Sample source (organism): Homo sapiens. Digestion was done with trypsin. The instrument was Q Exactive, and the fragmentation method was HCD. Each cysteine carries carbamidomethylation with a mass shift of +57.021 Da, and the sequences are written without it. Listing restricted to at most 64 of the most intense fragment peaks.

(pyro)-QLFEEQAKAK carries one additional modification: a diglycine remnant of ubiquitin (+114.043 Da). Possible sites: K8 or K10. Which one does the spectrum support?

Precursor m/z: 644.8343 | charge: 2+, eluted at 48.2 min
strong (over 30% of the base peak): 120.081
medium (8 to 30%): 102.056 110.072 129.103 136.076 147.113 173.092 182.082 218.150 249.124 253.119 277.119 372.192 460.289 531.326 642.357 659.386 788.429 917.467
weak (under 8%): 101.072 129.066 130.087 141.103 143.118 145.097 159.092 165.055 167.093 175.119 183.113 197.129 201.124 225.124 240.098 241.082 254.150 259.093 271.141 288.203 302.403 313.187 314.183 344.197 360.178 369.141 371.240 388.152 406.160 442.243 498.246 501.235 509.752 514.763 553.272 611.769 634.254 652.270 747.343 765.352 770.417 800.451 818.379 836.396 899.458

So it is K8: (pyro)-QLFEEQAK(gg)AK. K8 accounts for y1 at 147.113 and y2 at 218.150, which K10 cannot do.

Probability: 0.99
Peaks accounted for: 101.07 imm(Q) | 102.06 imm(E) | 120.08 imm(F) | 129.10 y1-H2O | 130.09 y1-NH3 | 147.11 y1 | 197.13 a2 | 201.12 y2-NH3 | 218.15 y2 | 225.12 b2 | 241.08 int(EE-H2O) | 249.12 int(FE-CO) | 259.09 int(EE) | 277.12 int(FE) | 314.18 int(AK(gg)) | 344.20 a3 | 372.19 b3 | 388.15 int(FEE-H2O) | 406.16 int(FEE) | 442.24 int(QAK(gg)) | 460.29 y3 | 501.24 b4 | 531.33 y4 | 642.36 y5-NH3 | 659.39 y5 | 770.42 y6-H2O | 788.43 y6 | 899.46 y7-H2O | 917.47 y7